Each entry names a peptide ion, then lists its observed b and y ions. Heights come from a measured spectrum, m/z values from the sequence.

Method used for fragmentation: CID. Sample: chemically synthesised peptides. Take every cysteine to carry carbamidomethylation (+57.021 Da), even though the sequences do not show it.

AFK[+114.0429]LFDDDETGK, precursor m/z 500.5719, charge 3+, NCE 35
204.134 -> I=1 (y2)
219.113 -> I=10 (b2)
231.129 -> I=2 (b3²⁺)
287.671 -> I=1 (b4²⁺)
305.182 -> I=4 (y3)
332.643 -> I=4 (y6²⁺)
361.205 -> I=7 (b5²⁺)
390.156 -> I=11 (y7²⁺)
418.719 -> I=8 (b6²⁺)
434.225 -> I=4 (y4)
461.251 -> I=9 (b3)
463.691 -> I=22 (y8²⁺)
476.232 -> I=5 (b7²⁺)
520.233 -> I=6 (y9²⁺)
533.746 -> I=3 (b8²⁺)
549.251 -> I=9 (y5)
574.335 -> I=13 (b4)
598.267 -> I=1 (b9²⁺)
641.302 -> I=100 (y10²⁺)
648.791 -> I=1 (b10²⁺)
664.278 -> I=14 (y6)
714.836 -> I=4 (y11²⁺)
721.403 -> I=7 (b5)
779.305 -> I=24 (y7)
836.430 -> I=2 (b6)
926.374 -> I=3 (y8)

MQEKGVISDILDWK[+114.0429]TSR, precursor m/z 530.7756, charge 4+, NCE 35
175.119 -> I=7 (y1)
259.126 -> I=2 (b4²⁺)
260.106 -> I=17 (b2)
262.151 -> I=17 (y2)
303.172 -> I=16 (y4²⁺)
337.171 -> I=10 (b6²⁺)
363.199 -> I=99 (y3)
378.208 -> I=3 (y8³⁺)
389.149 -> I=6 (b3)
393.713 -> I=30 (b7²⁺)
396.212 -> I=95 (y5²⁺)
416.551 -> I=3 (y9³⁺)
437.229 -> I=6 (b8²⁺)
445.561 -> I=17 (y10³⁺)
453.725 -> I=37 (y6²⁺)
483.256 -> I=40 (y11³⁺)
494.742 -> I=32 (b9²⁺)
510.267 -> I=51 (y7²⁺)
516.279 -> I=19 (y12³⁺)
517.244 -> I=14 (b4)
551.284 -> I=31 (b10²⁺)
566.809 -> I=44 (y8²⁺)
574.265 -> I=3 (b5)
577.984 -> I=5 (y14³⁺)
586.635 -> I=19 (b14³⁺)
605.337 -> I=37 (y4)
607.826 -> I=5 (b11²⁺)
620.317 -> I=6 (b15³⁺)
620.999 -> I=89 (y15³⁺)
624.323 -> I=30 (y9²⁺)
649.328 -> I=4 (b16³⁺)
663.685 -> I=56 (y16³⁺)
665.340 -> I=33 (b12²⁺)
667.839 -> I=100 (y10²⁺)
673.334 -> I=56 (b6)
724.381 -> I=51 (y11²⁺)
758.379 -> I=16 (b13²⁺)
773.915 -> I=3 (y12²⁺)
786.418 -> I=26 (b7)
791.416 -> I=18 (y5)
802.426 -> I=6 (y13²⁺)
866.473 -> I=2 (y14²⁺)
873.450 -> I=3 (b8)
879.448 -> I=1 (b14²⁺)
906.443 -> I=25 (y6)
973.488 -> I=1 (b16²⁺)
988.477 -> I=14 (b9)
1019.527 -> I=8 (y7)
1101.561 -> I=5 (b10)
1214.645 -> I=1 (b11)
1329.672 -> I=2 (b12)

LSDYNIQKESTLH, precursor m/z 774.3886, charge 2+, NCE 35
269.161 -> I=11 (y2)
316.150 -> I=6 (b3)
370.208 -> I=6 (y3)
421.722 -> I=2 (y7²⁺)
457.241 -> I=24 (y4)
478.264 -> I=6 (y8²⁺)
479.214 -> I=11 (b4)
481.751 -> I=5 (b8²⁺)
535.285 -> I=8 (y9²⁺)
546.272 -> I=6 (b9²⁺)
586.283 -> I=71 (y5)
589.788 -> I=3 (b10²⁺)
593.257 -> I=21 (b5)
616.817 -> I=100 (y10²⁺)
640.312 -> I=15 (b11²⁺)
674.331 -> I=50 (y11²⁺)
696.854 -> I=47 (b12²⁺)
706.341 -> I=48 (b6)
714.378 -> I=50 (y6)
717.847 -> I=32 (y12²⁺)
834.399 -> I=17 (b7)
842.437 -> I=38 (y7)
955.521 -> I=42 (y8)
962.494 -> I=21 (b8)
1069.564 -> I=38 (y9)
1091.537 -> I=21 (b9)
1178.569 -> I=12 (b10)
1232.627 -> I=6 (y10)
1279.616 -> I=9 (b11)
1347.654 -> I=5 (y11)
1392.701 -> I=100 (b12)